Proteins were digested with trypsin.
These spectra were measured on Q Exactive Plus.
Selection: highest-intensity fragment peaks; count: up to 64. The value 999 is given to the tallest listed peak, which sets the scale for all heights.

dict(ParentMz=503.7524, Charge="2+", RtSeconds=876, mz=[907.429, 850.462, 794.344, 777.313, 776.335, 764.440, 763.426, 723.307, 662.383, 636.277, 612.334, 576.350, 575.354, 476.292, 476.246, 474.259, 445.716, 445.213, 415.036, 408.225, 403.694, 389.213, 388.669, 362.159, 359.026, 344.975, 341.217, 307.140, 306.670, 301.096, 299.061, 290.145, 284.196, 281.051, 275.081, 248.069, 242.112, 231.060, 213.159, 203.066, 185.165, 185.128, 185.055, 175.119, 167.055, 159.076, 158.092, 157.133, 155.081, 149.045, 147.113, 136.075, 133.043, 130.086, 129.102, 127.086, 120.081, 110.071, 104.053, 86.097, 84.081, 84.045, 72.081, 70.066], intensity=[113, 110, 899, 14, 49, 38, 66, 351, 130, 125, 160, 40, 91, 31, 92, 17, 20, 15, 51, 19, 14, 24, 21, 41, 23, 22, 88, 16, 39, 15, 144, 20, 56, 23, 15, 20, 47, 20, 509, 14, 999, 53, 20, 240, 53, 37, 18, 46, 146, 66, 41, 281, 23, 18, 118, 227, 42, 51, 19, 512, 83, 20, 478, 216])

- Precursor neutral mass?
  1005.490 Da, which is the difference m/z − 1.00728 multiplied by 2.

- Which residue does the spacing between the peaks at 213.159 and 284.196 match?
  Observed difference: 71.037. Matching residue: alanine (A). Residue mass: 71.037.

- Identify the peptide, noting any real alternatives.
  VLASC[+57.0215]SVDR
Confidence: 0.99

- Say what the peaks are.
  185.165 (a2) | 794.344 (y7) | 86.097 (imm(L/I)) | 213.159 (b2) | 72.081 (imm(V)) | 723.307 (y6) | 175.119 (y1) | 636.277 (y5) | 907.429 (y8) | 476.246 (y4) | 284.196 (b3) | 185.128 (int(LA)) | 776.335 (y7-H2O) | 157.133 (int(LA-CO)) | 362.159 (y6++) | 159.076 (int(AS)) | 389.213 (y3) | 133.043 (imm(C(cam))) | 388.669 (y7-H2O++) | 290.145 (y2) | 248.069 (int(SC[+57.0215])) | 158.092 (y1-NH3) | 445.213 (y8-H2O++) | 777.313 (y7-NH3)
Probable co-eluting peptide: GPSTSVTVTR (2+, m/z 502.77): 155.081 (b2) | 242.112 (b3) | 575.354 (y5) | 662.383 (y6) | 763.426 (y7) | 850.462 (y8)